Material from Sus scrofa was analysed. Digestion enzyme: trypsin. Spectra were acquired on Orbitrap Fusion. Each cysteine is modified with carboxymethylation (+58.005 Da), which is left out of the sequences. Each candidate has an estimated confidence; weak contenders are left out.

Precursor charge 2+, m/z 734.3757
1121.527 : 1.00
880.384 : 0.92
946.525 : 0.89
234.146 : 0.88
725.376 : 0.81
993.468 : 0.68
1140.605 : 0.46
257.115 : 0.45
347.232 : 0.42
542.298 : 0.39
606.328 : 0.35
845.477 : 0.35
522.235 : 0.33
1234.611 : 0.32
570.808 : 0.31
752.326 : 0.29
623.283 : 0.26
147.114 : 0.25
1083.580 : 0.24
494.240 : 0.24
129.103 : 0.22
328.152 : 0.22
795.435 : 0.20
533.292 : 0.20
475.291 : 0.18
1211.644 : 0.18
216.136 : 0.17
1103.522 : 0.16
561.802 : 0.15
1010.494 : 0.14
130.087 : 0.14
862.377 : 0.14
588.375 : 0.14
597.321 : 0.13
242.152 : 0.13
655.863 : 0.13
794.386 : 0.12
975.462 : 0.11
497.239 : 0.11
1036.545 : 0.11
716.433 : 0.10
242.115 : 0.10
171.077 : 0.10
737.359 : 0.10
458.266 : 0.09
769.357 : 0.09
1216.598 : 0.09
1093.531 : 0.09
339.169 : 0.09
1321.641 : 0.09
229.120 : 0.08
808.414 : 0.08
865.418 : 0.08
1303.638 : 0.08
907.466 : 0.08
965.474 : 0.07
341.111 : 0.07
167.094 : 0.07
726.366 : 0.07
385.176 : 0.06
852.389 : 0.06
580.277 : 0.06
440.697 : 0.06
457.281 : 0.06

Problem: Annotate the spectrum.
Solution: 129.103 (y1-H2O), 130.087 (y1-NH3), 147.114 (y1), 216.136 (y2-H2O), 229.120 (a2), 234.146 (y2), 242.152 (internal QL), 257.115 (b2), 328.152 (b3), 347.232 (y3), 385.176 (b4), 440.697 (b8++), 457.281 (y4-H2O), 458.266 (y4-NH3), 475.291 (y4), 494.240 (a5), 497.239 (b9++), 522.235 (b5), 533.292 (y9-H2O++), 542.298 (y9++), 561.802 (y10-H2O++), 570.808 (y10++), 588.375 (y5), 597.321 (y11-H2O++), 606.328 (y11++), 623.283 (b6), 655.863 (y12++), 716.433 (y6), 725.376 (p-H2O++), 752.326 (b7), 845.477 (y7), 852.389 (a8), 862.377 (b8-H2O), 880.384 (b8), 946.525 (y8), 965.474 (a9), 975.462 (b9-H2O), 993.468 (b9), 1083.580 (y9), 1093.531 (a10), 1103.522 (b10-H2O), 1121.527 (b10), 1140.605 (y10), 1211.644 (y11), 1216.598 (b11-H2O), 1234.611 (b11), 1303.638 (b12-H2O), 1321.641 (b12)

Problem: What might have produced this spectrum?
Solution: (fo)-EVAGHTEQLQISK 0.85

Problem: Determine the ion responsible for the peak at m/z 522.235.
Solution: The ion b5 gives the peak at m/z 522.235; it corresponds to the first 5 residues (EVAGH), charge 1+.